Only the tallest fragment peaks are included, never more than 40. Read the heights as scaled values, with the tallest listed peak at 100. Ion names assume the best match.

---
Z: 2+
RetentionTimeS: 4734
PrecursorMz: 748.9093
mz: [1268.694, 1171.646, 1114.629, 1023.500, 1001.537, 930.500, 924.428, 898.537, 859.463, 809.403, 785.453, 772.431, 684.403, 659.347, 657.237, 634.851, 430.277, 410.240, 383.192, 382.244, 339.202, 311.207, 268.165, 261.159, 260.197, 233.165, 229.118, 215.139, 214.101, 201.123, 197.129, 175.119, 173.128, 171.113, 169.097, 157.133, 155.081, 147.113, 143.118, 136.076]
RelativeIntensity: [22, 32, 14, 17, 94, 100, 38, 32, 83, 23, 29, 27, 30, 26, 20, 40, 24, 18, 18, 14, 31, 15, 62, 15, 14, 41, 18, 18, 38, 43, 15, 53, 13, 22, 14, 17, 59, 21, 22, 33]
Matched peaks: 175.119 (y1), 430.277 (y4), 659.347 (y6), 772.431 (y7), 859.463 (y8), 930.500 (y9), 1001.537 (y10), 1114.629 (y11), 1171.646 (y12), 1268.694 (y13), 634.851 (y13++), 229.118 (b2), 383.192 (b4), 201.123 (a2), 143.118 (int. GL-CO), 155.081 (int. PG), 171.113 (int. GL), 268.165 (int. IPG), 339.202 (int. PGLA), 410.240 (int. PGLAA)
Sequences that fit:
#1 DIPGLAASINDLAAR | confident
Calculated monoisotopic mass: 1495.7995 Da
Mass error: +3.1 ppm
Cleavages seen: 10 of 14
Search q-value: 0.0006
Measured neutral mass: 1495.804 Da

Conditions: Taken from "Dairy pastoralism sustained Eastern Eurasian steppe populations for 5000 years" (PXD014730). Experimental condition: organism: Homo sapiens (ancient); material: dental calculus; extract: demineralized, SP3 protein extraction. The digestion used trypsin. MS used: Q Exactive.